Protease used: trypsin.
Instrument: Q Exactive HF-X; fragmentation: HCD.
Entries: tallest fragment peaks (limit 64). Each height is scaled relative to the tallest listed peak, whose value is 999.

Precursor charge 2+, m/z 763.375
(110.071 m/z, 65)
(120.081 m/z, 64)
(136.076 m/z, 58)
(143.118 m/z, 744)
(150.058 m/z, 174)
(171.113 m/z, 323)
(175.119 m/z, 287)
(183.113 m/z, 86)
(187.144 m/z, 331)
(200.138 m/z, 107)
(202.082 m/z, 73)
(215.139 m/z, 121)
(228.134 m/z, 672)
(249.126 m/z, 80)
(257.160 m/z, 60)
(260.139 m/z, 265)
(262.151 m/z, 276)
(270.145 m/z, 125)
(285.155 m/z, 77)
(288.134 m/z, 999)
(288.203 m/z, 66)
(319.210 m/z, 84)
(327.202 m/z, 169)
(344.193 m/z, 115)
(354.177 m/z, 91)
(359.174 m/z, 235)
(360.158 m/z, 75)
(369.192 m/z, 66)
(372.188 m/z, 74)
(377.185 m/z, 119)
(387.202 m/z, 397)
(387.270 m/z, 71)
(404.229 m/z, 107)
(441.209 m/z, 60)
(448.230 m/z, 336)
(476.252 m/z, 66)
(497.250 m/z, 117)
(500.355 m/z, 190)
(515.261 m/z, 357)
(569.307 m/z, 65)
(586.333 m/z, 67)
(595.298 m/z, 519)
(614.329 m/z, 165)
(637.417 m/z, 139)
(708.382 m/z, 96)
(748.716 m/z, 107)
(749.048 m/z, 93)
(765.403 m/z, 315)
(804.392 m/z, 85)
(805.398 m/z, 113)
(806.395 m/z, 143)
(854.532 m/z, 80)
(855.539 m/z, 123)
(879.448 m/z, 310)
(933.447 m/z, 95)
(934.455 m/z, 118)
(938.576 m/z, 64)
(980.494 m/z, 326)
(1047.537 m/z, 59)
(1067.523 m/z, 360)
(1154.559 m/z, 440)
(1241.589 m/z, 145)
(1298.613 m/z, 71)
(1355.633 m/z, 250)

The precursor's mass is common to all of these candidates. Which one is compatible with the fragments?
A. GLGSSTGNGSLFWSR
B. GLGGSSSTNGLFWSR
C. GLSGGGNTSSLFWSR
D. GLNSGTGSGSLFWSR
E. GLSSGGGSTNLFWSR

Select B (GLGGSSSTNGLFWSR). b and y ions that find a matching peak: 9 for A, 17 for B, 9 for C, 11 for D and 8 for E.

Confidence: 99%
Assigned peaks: [(175.119, "y1"), (262.151, "y2"), (448.230, "y3"), (595.298, "y4"), (708.382, "y5"), (765.403, "y6"), (879.448, "y7"), (980.494, "y8"), (1067.523, "y9"), (1154.559, "y10"), (1241.589, "y11"), (1298.613, "y12"), (1355.633, "y13"), (171.113, "b2"), (228.134, "b3"), (285.155, "b4"), (372.188, "b5"), (354.177, "b5-H2O"), (441.209, "b6-H2O"), (143.118, "a2"), (200.138, "a3"), (257.160, "a4"), (344.193, "a5"), (202.082, "int GGS"), (120.081, "immonium F")]